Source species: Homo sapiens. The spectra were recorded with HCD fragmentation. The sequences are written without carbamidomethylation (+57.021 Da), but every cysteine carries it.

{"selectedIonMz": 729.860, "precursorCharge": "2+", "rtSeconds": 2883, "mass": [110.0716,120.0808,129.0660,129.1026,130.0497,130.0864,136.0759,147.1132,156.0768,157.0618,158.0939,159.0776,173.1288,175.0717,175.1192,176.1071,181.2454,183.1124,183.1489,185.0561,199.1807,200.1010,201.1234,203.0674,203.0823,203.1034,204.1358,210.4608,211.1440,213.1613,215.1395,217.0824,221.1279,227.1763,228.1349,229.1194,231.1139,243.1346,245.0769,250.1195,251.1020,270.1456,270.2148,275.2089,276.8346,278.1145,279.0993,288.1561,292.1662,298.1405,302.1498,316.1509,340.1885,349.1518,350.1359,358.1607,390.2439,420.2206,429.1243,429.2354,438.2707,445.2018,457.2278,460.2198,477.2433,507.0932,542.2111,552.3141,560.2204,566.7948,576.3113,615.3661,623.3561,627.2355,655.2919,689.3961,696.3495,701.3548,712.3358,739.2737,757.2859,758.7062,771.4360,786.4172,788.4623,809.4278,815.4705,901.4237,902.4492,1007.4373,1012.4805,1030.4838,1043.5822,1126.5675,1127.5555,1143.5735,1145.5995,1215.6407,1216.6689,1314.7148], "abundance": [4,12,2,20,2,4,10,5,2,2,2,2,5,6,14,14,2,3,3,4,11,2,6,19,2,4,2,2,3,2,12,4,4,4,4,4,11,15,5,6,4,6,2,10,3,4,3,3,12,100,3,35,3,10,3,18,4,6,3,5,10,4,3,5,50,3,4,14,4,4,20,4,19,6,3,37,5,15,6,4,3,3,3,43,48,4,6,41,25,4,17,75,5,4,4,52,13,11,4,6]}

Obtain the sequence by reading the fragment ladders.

With m/z 729.860 and charge 2+, the precursor has a neutral mass of 1457.705 Da.

With water plus a proton (19.018) as the starting point, the y ladder from the C-terminus reads:
y1 147.1132: +128.0954 = K
y2 275.2089: +128.0957 = K
y3 438.2707: +163.0618 = Y
y4 552.3141: +114.0434 = N
y5 623.3561: +71.0420 = A
y6 786.4172: +163.0611 = Y
y8 1030.4838: +244.0666 = possibly D + E
y9 1143.5735: +113.0897 = L/I
Step from the last y ion to MH+: 315.14 = possibly E + W

Take a proton (1.007) as the start and read the b series from the N-terminus:
b2 203.0674: +202.0601 = possibly A + M, or D + S
b3 316.1509: +113.0835 = L/I
b4 429.2354: +113.0845 = L/I

Sequence with mass gaps: <gap 202.0601>LL<gap 244.0666>YANYKK. I and L are not distinguished.

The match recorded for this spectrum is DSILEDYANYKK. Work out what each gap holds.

DS accounts for the 202.0601 gap (calc. 202.059).
ED accounts for the 244.0666 gap (calc. 244.070).
The whole peptide comes to 1457.704 Da, against 1457.705 measured.

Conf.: 0.99
Annotation:
147.1132: y1 +K
275.2089: y2 +K
438.2707: y3 +Y
552.3141: y4 +N
623.3561: y5 +A
786.4172: y6 +Y
1030.4838: y8 +ED
1143.5735: y9 +L
203.0674: b2 +DS
316.1509: b3 +I
429.2354: b4 +L
129.1026: y1-H2O
130.0864: y1-NH3
1012.4805: y8-H2O
185.0561: b2-H2O
298.1405: b3-H2O
655.2919: b6-H2O
175.0717: a2
288.1561: a3
173.1288: int SI-CO
183.1124: int SI-H2O
199.1807: int IL-CO
201.1234: int SI
215.1395: int LE-CO
217.0824: int ED-CO
227.1763: int IL
243.1346: int LE
245.0769: int ED
250.1195: int NY-CO
251.1020: int DY-CO
278.1145: int NY
279.0993: int DY
292.1662: int YK
349.1518: int YAN
350.1359: int DYA
358.1607: int LED
477.2433: int ANYK
136.0759: Imm-Y